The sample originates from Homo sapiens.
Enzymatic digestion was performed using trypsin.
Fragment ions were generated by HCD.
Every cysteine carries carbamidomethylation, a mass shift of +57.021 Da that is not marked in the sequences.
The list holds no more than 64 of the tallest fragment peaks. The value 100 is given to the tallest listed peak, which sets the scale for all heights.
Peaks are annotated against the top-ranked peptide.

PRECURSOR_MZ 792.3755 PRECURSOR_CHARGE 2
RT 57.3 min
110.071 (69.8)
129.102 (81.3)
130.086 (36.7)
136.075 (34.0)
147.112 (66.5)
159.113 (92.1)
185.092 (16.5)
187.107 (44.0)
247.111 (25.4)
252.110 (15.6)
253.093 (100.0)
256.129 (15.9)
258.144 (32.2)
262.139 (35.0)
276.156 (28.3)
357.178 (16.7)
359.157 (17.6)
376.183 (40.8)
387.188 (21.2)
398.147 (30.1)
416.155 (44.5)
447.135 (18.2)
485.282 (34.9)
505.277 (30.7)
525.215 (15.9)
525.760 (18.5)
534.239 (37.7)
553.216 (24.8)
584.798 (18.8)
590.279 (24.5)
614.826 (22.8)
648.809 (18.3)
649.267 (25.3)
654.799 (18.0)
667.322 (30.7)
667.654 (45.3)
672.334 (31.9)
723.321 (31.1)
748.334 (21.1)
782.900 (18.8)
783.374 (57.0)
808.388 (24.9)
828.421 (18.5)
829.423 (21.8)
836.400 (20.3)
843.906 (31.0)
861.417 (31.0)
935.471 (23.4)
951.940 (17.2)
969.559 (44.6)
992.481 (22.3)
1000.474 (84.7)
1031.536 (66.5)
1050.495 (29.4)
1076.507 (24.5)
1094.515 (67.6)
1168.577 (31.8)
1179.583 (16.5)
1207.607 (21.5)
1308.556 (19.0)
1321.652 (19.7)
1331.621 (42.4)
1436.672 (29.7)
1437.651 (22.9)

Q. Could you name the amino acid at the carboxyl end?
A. K, that is, lysine.

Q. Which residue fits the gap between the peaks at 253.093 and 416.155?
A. Taking the difference yields 163.062, in agreement with tyrosine (Y), residue mass 163.063.

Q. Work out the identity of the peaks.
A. immonium H = 110.07; y(1)-H2O = 129.10; y(1)-NH3 = 130.09; immonium Y = 136.08; y(1) = 147.11; b(2) = 253.09; y(2)-H2O = 258.14; y(2) = 276.16; y(3)-H2O = 387.19; b(3)-H2O = 398.15; b(3) = 416.16; b(9)(2+) = 525.76; y(4) = 534.24; b(4) = 553.22; y(10)(2+) = 584.80; b(10)(2+) = 590.28; y(5) = 649.27; b(11)(2+) = 654.80; b(6) = 723.32; y(6) = 748.33; precursor-H2O(2+) = 783.37; b(7) = 836.40; y(7) = 861.42; b(8) = 935.47; y(9) = 1031.54; b(9) = 1050.50; y(10) = 1168.58; b(12) = 1437.65

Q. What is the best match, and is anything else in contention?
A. HDYHGILVDEEEK - 0.90

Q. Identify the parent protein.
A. Alpha-adducin (ADD1, P35611), residues 271 to 283.